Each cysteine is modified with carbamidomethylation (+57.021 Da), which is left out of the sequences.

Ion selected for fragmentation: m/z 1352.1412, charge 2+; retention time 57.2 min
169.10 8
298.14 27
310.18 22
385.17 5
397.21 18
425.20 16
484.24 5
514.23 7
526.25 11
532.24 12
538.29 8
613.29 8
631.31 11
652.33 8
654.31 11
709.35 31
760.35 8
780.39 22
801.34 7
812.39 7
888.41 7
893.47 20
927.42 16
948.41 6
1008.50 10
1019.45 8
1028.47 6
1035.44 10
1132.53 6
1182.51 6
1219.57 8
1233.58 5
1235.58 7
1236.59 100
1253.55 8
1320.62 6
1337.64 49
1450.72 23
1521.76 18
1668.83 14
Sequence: FSPAEVEQM[Oxidation]FALTPMDLAGNIDYK (confidence 99%)
Modified residues: oxidation on M9; Molecular formula: C121H183N27O39S2; Monoisotopic mass: 2702.2608 Da; Bonds covered: 17 of 23; Protein match: Myosin regulatory light chain 2, atrial isoform (MYL7, Q01449); Residues: 138-161; Precursor neutral mass: 2702.268 Da; Order not shown by the fragments: F1-E5, P14-M15, Y23-K24
Assigned peaks: 310.18 is y2 | 425.20 is y3 | 538.29 is y4 | 652.33 is y5 | 709.35 is y6 | 780.39 is y7 | 893.47 is y8 | 1008.50 is y9 | 1236.59 is y11 | 1337.64 is y12 | 1450.72 is y13 | 1521.76 is y14 | 1668.83 is y15 | 532.24 is b5 | 631.31 is b6 | 760.35 is b7 | 888.41 is b8 | 1035.44 is b9 | 1182.51 is b10 | 1253.55 is b11 | 1219.57 is y11-NH3 | 1320.62 is y12-NH3 | 1028.47 is y18-NH3++ | 514.23 is b5-H2O | 613.29 is b6-H2O | 169.10 is internal PA | 298.14 is internal PAE | 385.17 is internal SPAE | 397.21 is internal PAEV | 526.25 is internal PAEVE | 654.31 is internal PAEVEQ

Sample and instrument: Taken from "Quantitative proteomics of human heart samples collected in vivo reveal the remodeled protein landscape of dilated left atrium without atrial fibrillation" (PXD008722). The sample was obtained from Homo sapiens. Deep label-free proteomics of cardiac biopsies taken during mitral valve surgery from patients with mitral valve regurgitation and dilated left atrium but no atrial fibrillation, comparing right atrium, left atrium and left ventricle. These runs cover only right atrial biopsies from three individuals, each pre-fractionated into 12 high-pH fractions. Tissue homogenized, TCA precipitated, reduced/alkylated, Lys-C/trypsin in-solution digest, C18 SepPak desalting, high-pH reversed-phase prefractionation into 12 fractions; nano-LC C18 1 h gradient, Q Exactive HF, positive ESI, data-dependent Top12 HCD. Conditions of this sample: material: right atrium biopsy; clinical group: mitral valve regurgitation; fraction: 2. Protease: trypsin. Spectra were acquired by HCD fragmentation.